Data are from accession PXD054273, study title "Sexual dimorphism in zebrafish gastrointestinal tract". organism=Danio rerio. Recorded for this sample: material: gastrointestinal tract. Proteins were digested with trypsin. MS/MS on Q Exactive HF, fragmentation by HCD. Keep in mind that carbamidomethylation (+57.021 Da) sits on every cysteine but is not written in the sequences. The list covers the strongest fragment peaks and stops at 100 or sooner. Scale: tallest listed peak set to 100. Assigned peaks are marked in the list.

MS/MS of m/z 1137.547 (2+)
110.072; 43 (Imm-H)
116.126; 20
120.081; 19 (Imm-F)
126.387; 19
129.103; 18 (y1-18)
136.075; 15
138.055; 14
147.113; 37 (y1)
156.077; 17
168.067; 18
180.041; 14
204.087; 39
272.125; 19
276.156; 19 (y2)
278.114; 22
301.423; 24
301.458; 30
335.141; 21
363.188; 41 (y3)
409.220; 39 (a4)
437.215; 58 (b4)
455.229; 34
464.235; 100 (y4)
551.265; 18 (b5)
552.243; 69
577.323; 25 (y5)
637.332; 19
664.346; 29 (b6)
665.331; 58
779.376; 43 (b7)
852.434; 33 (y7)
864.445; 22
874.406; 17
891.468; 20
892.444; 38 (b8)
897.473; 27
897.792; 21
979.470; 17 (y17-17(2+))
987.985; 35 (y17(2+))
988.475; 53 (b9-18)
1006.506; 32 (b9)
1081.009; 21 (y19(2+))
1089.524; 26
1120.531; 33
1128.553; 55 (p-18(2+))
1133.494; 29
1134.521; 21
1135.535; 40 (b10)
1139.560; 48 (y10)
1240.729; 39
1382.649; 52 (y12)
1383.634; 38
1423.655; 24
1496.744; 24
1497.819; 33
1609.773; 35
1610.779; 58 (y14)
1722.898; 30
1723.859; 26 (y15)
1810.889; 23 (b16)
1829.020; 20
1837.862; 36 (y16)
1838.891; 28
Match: LGEHNIDINEGTEQFITSEK [more likely than not]